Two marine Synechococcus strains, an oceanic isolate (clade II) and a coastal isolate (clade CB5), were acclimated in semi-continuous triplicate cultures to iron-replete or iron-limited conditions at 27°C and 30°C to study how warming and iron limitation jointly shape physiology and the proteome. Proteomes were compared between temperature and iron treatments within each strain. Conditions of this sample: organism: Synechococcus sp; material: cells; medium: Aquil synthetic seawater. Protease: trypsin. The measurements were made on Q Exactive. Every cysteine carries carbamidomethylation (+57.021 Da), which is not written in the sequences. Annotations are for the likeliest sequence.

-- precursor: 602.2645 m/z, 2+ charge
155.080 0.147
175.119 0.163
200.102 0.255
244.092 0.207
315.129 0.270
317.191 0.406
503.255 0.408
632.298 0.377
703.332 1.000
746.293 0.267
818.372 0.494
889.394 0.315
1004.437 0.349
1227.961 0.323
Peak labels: 175.119: y_1 | 200.102: b_3 | 244.092: internal-GAD | 315.129: b_4 | 317.191: y_3 | 503.255: y_5 | 632.298: y_6 | 703.332: y_7 | 818.372: y_8 | 889.394: y_9 | 1004.437: y_10
Likeliest peptide: AGADADAEADAAR
Assignment confidence: 99%
Other possibilities: none
Monoisotopic mass: 1202.5164 Da
Precursor error: -1.6 ppm
Intensity explained: 85%
Cleavages seen: 8 of 12
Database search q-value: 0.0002
Observed mass: 1202.514 Da
Residues whose order the peaks leave open: A1-A3, A9-D10